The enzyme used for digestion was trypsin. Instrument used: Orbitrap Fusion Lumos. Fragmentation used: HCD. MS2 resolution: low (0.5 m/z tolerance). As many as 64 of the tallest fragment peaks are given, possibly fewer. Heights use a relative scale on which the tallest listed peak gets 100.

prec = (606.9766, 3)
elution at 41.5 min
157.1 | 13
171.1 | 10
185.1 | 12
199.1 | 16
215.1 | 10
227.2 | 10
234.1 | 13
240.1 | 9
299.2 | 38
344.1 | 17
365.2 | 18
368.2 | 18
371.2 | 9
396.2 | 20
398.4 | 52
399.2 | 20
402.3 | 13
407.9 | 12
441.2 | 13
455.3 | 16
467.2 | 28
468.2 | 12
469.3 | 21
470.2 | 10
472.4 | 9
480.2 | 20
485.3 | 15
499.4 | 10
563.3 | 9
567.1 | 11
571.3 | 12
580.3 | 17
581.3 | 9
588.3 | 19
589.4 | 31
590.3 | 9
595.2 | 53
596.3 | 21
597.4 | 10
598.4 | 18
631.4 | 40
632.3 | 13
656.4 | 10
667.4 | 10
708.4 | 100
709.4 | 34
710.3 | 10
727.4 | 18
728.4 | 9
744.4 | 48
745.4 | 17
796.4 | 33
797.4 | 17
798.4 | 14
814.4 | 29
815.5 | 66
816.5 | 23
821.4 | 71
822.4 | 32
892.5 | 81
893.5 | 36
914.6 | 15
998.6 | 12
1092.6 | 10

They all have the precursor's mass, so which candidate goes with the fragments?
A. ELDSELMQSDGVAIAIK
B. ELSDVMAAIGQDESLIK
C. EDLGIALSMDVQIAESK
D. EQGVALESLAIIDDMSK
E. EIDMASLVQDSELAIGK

Option D. The number of matched b and y ions is 1 for A, 2 for B, 1 for C, 15 for D and 0 for E.

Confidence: high
Fragment matches:
y2 234.1
b2-18 240.1
y3 365.2
b4-18 396.2
b8(2+) 407.9
b9-18(2+) 455.3
b5-18 467.2
y4 480.2
b5 485.3
b6-18 580.3
y5 595.2
y5 M+1 596.3
b6 598.4
y6 708.4
y6 M+1 709.4
b7 727.4
b7 M+1 728.4
b8-18 796.4
b8-18 M+1 797.4
b8 814.4
y7 821.4
y7 M+1 822.4
y8 892.5
y8 M+1 893.5
b10 998.6
y10 1092.6